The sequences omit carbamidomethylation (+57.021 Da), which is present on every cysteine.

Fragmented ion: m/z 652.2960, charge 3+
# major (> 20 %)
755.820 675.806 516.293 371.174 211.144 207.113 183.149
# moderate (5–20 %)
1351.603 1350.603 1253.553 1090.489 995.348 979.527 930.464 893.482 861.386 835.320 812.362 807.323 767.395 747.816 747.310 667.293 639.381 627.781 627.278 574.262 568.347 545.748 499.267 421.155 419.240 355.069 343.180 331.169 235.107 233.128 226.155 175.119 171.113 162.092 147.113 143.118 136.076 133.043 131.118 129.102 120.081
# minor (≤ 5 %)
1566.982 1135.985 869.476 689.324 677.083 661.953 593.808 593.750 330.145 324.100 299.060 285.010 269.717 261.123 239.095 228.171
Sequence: SFPLCPYCYNHPPFR
How sure: 0.99
Other contenders: n/a
Modifications: only the fixed ones | Elemental formula: C91H123N23O22S2 | Calculated monoisotopic mass: 1953.8654 Da | Precursor mass error: +0.4 ppm
Assignments:
- y1 +R, 175.119
- y3 +PF, 419.240
- y4 +P, 516.293
- y6 +NH, 767.395
- y7 +Y, 930.464
- y8 +C, 1090.489
- y8^2, 545.748
- y9 +Y, 1253.553
- y9^2, 627.278
- y10 +P, 1350.603
- y10^2, 675.806
- y11^2 +C, 755.820
- y12^2 +L, 812.362
- y13^3 +P, 574.262
- b2 +SF, 235.107
- y4-NH3, 499.267
- y10-NH3^2, 667.293
- y11-NH3^2, 747.310
- a2, 207.113
- int. PL-CO, 183.149
- int. PL, 211.144
- int. PY-CO, 233.128
- int. PY, 261.123
- int. YC, 324.100
- int. PLC, 371.174
- int. CPY, 421.155
- int. PYCYNH, 835.320
- imm F, 120.081
- imm C(cam), 133.043
- imm Y, 136.076
- y9^2 isotope, 627.781
- y11-NH3^2 isotope, 747.816
- y10 isotope, 1351.603

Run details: The proteins underwent trypsin digestion. Instrument | Orbitrap Fusion.